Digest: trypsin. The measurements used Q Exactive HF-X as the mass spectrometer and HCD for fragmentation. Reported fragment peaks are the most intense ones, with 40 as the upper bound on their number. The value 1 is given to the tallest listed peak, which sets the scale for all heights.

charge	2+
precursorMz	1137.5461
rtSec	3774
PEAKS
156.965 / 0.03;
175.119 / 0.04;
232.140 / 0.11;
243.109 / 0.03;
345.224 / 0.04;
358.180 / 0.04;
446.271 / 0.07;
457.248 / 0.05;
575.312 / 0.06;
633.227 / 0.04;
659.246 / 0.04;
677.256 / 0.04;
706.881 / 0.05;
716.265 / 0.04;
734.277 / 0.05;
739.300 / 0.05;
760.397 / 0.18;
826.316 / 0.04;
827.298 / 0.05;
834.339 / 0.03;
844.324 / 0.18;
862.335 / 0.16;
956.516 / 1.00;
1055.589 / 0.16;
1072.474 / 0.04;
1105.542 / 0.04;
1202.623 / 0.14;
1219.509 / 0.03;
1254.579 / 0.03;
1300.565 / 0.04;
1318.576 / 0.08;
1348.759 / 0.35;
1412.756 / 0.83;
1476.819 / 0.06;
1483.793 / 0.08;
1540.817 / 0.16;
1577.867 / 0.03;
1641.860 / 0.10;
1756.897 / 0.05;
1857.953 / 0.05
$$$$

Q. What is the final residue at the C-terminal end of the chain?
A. R = arginine.

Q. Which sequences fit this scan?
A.
1. GQGC[+71.0371]TDTGAPIM[+15.9949]VPVGQETLGR	probable, 90%

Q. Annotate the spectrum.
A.
* 175.119 = y1
* 232.140 = y2
* 243.109 = b3
* 345.224 = y3
* 358.180 = int. PIM[+15.9949]
* 446.271 = y4
* 457.248 = int. PIM[+15.9949]V
* 575.312 = y5
* 633.227 = b6
* 706.881 = y13^2
* 716.265 = b7-18
* 734.277 = b7
* 760.397 = y7
* 834.339 = a9
* 844.324 = b9-18
* 862.335 = b9
* 956.516 = y9
* 1055.589 = y10
* 1072.474 = b11
* 1105.542 = prec-64^2
* 1202.623 = y11
* 1219.509 = b12
* 1254.579 = b13-64
* 1300.565 = b13-18
* 1318.576 = b13
* 1348.759 = y13-64
* 1412.756 = y13
* 1476.819 = y15-64
* 1483.793 = y14
* 1540.817 = y15
* 1577.867 = y16-64
* 1641.860 = y16
* 1756.897 = y17
* 1857.953 = y18